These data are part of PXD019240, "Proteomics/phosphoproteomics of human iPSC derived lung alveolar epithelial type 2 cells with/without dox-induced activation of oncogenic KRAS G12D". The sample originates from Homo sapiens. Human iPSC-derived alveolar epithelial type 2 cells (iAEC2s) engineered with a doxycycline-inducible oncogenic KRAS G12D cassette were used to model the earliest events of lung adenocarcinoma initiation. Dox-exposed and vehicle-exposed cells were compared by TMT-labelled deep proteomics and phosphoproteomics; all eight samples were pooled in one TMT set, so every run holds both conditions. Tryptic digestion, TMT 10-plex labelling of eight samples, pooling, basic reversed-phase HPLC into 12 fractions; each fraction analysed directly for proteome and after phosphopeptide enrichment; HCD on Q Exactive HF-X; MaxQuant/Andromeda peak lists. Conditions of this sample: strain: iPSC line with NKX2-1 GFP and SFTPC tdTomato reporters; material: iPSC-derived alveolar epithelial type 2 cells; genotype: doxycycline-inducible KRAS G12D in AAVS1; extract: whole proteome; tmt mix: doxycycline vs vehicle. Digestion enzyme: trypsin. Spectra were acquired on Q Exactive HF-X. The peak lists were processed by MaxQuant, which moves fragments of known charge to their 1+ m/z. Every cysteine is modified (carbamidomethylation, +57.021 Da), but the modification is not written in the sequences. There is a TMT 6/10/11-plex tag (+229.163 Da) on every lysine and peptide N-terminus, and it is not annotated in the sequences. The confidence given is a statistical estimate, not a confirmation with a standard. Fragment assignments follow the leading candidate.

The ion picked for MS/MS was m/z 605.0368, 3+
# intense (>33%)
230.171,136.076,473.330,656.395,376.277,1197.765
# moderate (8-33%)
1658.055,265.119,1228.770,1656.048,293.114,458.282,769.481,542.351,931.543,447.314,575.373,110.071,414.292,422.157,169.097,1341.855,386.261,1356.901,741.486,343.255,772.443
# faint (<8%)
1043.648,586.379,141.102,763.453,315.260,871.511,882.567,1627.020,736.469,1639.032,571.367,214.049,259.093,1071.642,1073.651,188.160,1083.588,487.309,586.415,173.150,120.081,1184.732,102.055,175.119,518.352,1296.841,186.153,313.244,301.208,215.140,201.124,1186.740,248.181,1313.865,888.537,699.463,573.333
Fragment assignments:
230.171,intact tag
656.395,b4
376.277,y1
769.481,b5
542.351,b3
931.543,y8
447.314,y2
575.373,y4
414.292,b2
741.486,a5
763.453,y6
882.567,b6
518.352,y3
301.208,b1
Best hit: ALQNIIPASTGAAK
Chance of being right: 99%
Also possible: nothing close
Modifications: only the fixed ones; Calculated mass: 1812.0875 Da; Cleavages seen: 11 of 13; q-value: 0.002; Source protein: Glyceraldehyde-3-phosphate dehydrogenase (GAPDH, P04406); Protein positions: 202-215; Protein's organism: Homo sapiens; Neutral mass: 1812.089 Da